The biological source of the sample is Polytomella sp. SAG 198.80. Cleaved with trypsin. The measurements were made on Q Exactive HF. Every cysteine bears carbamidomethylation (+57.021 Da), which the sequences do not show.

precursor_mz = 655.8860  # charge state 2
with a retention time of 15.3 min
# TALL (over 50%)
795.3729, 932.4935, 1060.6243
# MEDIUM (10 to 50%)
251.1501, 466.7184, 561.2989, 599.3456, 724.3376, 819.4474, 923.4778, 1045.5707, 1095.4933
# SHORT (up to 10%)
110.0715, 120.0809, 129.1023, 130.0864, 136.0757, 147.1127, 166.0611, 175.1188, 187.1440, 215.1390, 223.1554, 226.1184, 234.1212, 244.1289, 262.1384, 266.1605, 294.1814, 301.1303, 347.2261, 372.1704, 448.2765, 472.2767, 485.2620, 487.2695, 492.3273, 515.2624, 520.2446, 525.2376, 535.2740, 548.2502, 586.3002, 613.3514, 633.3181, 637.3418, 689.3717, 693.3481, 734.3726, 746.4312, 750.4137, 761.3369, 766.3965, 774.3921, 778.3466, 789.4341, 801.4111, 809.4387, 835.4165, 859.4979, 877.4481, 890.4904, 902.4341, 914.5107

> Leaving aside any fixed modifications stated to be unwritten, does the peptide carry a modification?
Negative.

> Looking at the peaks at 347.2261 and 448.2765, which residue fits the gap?
Delta = 101.0504; match: threonine (T) (residue mass 101.0477).

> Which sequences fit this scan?
LHKLEEITSLK [very strong]

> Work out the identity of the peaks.
y1+ 147.11
y3+ 347.23
y4+ 448.28
y7+ 819.45
y9+ 1060.62
y10++ 599.35
b2+ 251.15
b4+ 492.33
b6+ 750.41
y1-H2O+ 129.10
y1-NH3+ 130.09
y8-H2O+ 914.51
a2+ 223.16
internal LEEI 485.26
imm(H) 110.07

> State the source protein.
NADH dehydrogenase [ubiquinone] 1 alpha subcomplex subunit 6 (PPAR00522_LOCUS435, A0A7S0UM40, Polytomella parva), residues 40 to 50.

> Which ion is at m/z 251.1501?
m/z 251.1501 represents b2+, namely the first 2 residues (LH), charge 1+.

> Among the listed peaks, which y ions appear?
y1, y3, y4, y7, y9 and y10.